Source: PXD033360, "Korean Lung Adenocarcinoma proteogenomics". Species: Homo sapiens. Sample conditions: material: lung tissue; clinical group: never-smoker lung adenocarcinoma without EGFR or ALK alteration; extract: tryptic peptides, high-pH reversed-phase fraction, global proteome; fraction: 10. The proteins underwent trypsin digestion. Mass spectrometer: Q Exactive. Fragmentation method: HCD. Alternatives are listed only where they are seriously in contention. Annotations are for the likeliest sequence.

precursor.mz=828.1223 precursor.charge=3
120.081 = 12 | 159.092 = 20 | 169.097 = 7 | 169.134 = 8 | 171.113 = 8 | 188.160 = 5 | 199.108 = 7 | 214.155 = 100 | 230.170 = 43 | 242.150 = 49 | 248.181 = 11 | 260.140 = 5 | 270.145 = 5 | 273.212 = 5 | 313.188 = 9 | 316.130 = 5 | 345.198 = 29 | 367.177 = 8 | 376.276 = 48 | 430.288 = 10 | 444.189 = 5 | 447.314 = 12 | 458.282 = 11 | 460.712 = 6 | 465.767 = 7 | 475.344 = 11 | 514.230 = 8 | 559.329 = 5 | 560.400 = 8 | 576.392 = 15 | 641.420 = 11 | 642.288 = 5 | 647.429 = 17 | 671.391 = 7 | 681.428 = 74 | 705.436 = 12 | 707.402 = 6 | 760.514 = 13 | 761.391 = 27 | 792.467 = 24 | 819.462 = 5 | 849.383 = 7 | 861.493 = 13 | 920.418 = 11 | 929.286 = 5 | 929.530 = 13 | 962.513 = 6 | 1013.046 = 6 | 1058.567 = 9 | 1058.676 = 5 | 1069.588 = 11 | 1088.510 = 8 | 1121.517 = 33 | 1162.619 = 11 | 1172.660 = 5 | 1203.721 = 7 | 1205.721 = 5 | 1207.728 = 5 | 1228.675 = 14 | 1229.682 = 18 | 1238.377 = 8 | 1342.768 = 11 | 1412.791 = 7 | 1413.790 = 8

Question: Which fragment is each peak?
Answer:
376.276,y1
447.314,y2
560.400,y3
647.429,y4
760.514,y5
1058.676,y8
681.428,y10²⁺
861.493,y14²⁺
962.513,y16²⁺
1013.046,y17²⁺
1069.588,y18²⁺
345.198,b1
458.282,b2
559.329,b3
761.391,b5
1121.517,b9
430.288,a2
120.081,imm. F
230.170,whole tag

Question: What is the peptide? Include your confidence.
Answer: [+229.1629]-DITSDTSGDFRNALLSLAK[+229.1629] - almost certain, 99%

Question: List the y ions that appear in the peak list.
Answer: y1, y2, y3, y4, y5, y8, y10, y14, y16, y17 and y18.

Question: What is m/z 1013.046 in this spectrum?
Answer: m/z: 1013.046 | Ion: y17²⁺ | Description: the last 17 residues (TSDTSGDFRNALLSLAK), charge 2+

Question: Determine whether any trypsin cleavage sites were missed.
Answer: Missed cleavage count: 1; located after R11.